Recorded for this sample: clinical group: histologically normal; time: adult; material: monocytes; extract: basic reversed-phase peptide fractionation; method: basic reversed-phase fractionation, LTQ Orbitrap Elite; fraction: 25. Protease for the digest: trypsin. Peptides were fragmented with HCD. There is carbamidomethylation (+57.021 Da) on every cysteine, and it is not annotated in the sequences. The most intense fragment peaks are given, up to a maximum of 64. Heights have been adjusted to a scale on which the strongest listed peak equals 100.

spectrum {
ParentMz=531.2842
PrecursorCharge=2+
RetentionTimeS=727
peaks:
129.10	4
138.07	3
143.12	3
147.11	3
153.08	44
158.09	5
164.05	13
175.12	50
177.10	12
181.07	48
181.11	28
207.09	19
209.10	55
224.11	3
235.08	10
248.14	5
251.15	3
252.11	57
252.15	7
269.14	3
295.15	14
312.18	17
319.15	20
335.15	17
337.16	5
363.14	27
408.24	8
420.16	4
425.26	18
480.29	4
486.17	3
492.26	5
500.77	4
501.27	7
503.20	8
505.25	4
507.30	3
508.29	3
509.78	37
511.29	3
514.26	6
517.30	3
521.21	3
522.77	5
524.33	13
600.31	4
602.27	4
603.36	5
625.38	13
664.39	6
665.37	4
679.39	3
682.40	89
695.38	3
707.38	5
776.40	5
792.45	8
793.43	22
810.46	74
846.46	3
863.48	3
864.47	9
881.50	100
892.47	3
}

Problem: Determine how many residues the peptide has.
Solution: A total of 9 residues.

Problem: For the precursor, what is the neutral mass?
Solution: With 1.00728 as the proton mass, (m/z − 1.00728) × 2 = 1060.554 Da.

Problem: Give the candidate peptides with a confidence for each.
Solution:
  (+43.01)-HAQGTVLHR (99%)

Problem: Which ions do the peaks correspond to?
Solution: a1 (153.08); y1-NH3 (158.09); y1 (175.12); b1 (181.07); a2 (224.11); internal-LH (251.15); b2 (252.11); y2-NH3 (295.15); y2 (312.18); b3-NH3 (363.14); y3-NH3 (408.24); b4-NH3 (420.16); y3 (425.26); y4-NH3 (507.30); b5-NH3 (521.21); prec-NH3++ (522.77); y4 (524.33); y5 (625.38); y6-H2O (664.39); y6-NH3 (665.37); y6 (682.40); y7-H2O (792.45); y7-NH3 (793.43); y7 (810.46); y8-H2O (863.48); y8-NH3 (864.47); y8 (881.50)

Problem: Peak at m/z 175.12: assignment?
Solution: The signal at m/z 175.12 is annotated y1: the last residue (R), charge 1+.

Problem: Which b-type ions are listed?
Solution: b1 and b2.

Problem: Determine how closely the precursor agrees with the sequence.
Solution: Calc. m/z 531.2836, error +1.2 ppm.